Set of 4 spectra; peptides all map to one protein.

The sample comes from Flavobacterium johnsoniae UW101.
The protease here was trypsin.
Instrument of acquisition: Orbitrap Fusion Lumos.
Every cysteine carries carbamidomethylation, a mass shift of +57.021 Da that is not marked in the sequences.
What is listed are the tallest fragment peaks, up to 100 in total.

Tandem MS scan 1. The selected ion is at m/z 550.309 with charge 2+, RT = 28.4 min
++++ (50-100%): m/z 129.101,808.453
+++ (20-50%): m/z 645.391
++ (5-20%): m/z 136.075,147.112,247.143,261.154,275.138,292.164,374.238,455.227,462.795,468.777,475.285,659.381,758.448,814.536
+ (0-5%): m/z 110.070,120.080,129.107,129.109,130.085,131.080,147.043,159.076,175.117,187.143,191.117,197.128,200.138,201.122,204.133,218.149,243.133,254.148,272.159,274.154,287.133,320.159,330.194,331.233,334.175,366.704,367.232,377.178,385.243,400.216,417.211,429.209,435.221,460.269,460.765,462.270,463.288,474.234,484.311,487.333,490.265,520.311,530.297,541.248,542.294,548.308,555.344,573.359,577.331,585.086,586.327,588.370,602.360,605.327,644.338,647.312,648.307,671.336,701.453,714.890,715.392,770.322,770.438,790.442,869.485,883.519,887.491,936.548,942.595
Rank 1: YKYGITLGGK, very high
Peak annotations:
129.101,y1-H2O
808.453,y8
645.391,y7
136.075,immonium Y
292.164,b2
475.285,y5
261.154,y3
374.238,y4
468.777,y9^2
147.112,y1
455.227,b3
275.138,b2-NH3
130.085,y1-NH3
936.548,y9
204.133,y2
588.370,y6
435.221,int YGIT
790.442,y8-H2O
460.269,y9-NH3^2
385.243,int GITL
334.175,int YGI
272.159,int GIT
462.270,int KYGI
254.148,int GIT-H2O
274.154,b2-H2O
Likely interfering peptide: SAQLKLEIAK/2 at m/z 550.84, with b2 159.076, y2 218.149, b3 287.133, y3 331.233, b4 400.216, y5 573.359, y6 701.453, b7 770.438, y7 814.536, b8 883.519, y8 942.595

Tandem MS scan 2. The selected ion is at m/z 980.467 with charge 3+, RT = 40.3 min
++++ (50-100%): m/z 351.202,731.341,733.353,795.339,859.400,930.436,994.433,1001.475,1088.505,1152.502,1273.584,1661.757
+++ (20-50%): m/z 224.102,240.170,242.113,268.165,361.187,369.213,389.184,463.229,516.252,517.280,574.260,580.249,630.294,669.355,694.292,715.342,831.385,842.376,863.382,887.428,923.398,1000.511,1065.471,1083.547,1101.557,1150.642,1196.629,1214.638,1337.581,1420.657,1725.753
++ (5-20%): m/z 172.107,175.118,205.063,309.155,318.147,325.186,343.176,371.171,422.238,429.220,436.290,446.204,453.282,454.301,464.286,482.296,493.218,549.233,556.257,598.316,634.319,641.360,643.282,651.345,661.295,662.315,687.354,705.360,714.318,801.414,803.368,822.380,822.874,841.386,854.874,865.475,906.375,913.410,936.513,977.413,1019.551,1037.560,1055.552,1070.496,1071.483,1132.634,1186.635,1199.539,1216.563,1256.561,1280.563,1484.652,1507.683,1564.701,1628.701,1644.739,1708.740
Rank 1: DTKGM(ox)LAPGITLPGSFGQSAAQTNSGNM(ox)R, very high
Peak annotations:
930.436,y9-CH4SO
1088.505,y11-CH4SO
733.353,b7
1661.757,y17-CH4SO
1001.475,y10-CH4SO
1273.584,y13-CH4SO
731.341,y7-CH4SO
795.339,y7
859.400,y8-CH4SO
994.433,y9
1152.502,y11
863.382,y17^2
574.260,int PGSFGQ
669.355,b7-CH4SO
923.398,y8
1214.638,b12
1725.753,y17
1065.471,y10
242.113,int PGS
630.294,y6-CH4SO
1337.581,y13
715.342,b7-H2O
268.165,int PGI
1083.547,b11-H2O
694.292,y6
1101.557,b11
389.184,int GM(ox)LA
369.213,int PGIT
224.102,int PGS-H2O
1000.511,b10
831.385,y17-CH4SO^2
1150.642,b12-CH4SO
580.249,y5
1420.657,y14-CH4SO
516.252,y5-CH4SO
1196.629,b12-H2O
887.428,b9
662.315,b6
318.147,int GM(ox)L
705.360,a7
429.220,y4-CH4SO
1216.563,y12-CH4SO
175.118,y1
493.218,y4
482.296,int PGITL
936.513,b10-CH4SO
906.375,y8-NH3
1037.560,b11-CH4SO
854.874,y17-NH3^2
1564.701,y16-CH4SO
549.233,b5
1280.563,y12
1507.683,y15-CH4SO
977.413,y9-NH3
1484.652,y14
1708.740,y17-NH3
1628.701,y16
598.316,b6-CH4SO
446.204,int PGSFG
634.319,a6

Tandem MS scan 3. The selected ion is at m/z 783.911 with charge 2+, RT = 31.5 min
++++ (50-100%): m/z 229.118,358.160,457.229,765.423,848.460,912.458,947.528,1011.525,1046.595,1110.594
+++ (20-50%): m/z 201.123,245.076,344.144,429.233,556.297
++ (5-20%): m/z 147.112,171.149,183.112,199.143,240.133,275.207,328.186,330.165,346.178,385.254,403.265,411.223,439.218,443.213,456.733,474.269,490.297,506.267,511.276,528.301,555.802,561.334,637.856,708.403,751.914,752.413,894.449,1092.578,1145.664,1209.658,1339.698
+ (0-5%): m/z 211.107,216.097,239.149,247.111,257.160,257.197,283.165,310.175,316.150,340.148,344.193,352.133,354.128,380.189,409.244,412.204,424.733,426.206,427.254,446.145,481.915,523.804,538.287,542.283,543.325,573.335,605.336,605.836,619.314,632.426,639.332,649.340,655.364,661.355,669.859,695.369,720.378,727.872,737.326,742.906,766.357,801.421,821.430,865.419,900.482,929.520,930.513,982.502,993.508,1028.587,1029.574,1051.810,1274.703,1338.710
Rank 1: LDEVVVM(ox)GFASQKK, very high
Peak annotations:
358.160,b3
1011.525,y9
229.118,b2
947.528,y9-CH4SO
765.423,y7
1110.594,y10
457.229,b4
1046.595,y10-CH4SO
912.458,y8
848.460,y8-CH4SO
344.144,int DEV
429.233,a4
245.076,int DE
201.123,a2
556.297,b5
443.213,int DEVV
490.297,y4
561.334,y5
328.186,int EVV
275.207,y2
1145.664,y11-CH4SO
708.403,y6
1209.658,y11
199.143,int VV
528.301,a5
555.802,y10^2
330.165,a3
403.265,y3
171.149,int VV-CO
506.267,y9^2
439.218,b4-H2O
456.733,y8^2
752.413,precursor-CH4SO^2 isotope
346.178,int VVM(ox)
894.449,y8-H2O
474.269,y9-CH4SO^2
385.254,y3-H2O
637.856,y12-CH4SO^2
751.914,precursor-CH4SO^2
147.112,y1
1092.578,y10-H2O
1338.710,y12
310.175,int EVV-H2O
669.859,y12^2
211.107,b2-H2O
605.836,y11^2 isotope
993.508,y9-H2O
1274.703,y12-CH4SO
216.097,int SQ
655.364,b6
352.133,int M(ox)GF
427.254,int EVVV
538.287,b5-H2O
605.336,y11^2
543.325,y5-H2O
344.193,int SQK
523.804,y10-CH4SO^2
424.733,y8-CH4SO^2
257.197,y2-H2O
247.111,int VM(ox)
340.148,b3-H2O
257.160,int QK
573.335,y11-CH4SO^2

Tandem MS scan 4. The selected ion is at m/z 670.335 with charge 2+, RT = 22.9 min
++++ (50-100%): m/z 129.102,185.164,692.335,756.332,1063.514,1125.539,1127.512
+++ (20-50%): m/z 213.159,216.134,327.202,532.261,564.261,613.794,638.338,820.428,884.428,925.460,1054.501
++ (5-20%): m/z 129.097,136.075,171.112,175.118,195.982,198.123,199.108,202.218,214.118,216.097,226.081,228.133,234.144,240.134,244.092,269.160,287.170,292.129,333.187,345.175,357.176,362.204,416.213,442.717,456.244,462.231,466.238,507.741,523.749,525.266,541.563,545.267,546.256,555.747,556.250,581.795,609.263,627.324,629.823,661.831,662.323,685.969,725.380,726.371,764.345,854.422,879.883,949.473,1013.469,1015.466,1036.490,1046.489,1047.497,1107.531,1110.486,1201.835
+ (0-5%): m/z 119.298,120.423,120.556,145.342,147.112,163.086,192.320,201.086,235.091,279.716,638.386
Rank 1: IVNEKFM(ox)EGTR, very high
Peak annotations:
185.164,a2
1127.512,y9
1063.514,y9-CH4SO
692.335,y6-CH4SO
756.332,y6
638.338,precursor-CH4SO^2
564.261,y9^2
613.794,y10^2
820.428,y7-CH4SO
884.428,y7
213.159,b2
327.202,b3
532.261,y9-CH4SO^2
581.795,y10-CH4SO^2
1013.469,y8
545.267,y5-CH4SO
949.473,y8-CH4SO
609.263,y5
333.187,y3
456.244,b4
1047.497,b9-H2O isotope
1110.486,y9-NH3
1046.489,b9-H2O
523.749,b9-H2O^2
442.717,y7^2
462.231,y4
175.118,y1
556.250,y9-NH3^2 isotope
555.747,y9-NH3^2

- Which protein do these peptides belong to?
  SusC-like TonB-dependent receptor (Fjoh_4814, A5FAF5).

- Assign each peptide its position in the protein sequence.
  LDEVVVMGFASQKK (100-113), IVNEKFMEGTR (664-674), DTKGMLAPGITLPGSFGQSAAQTNSGNMR (761-789), YKYGITLGGK (927-936).

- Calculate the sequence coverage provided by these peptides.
  The peptides include 64 of the 1095 residues of the protein (6%).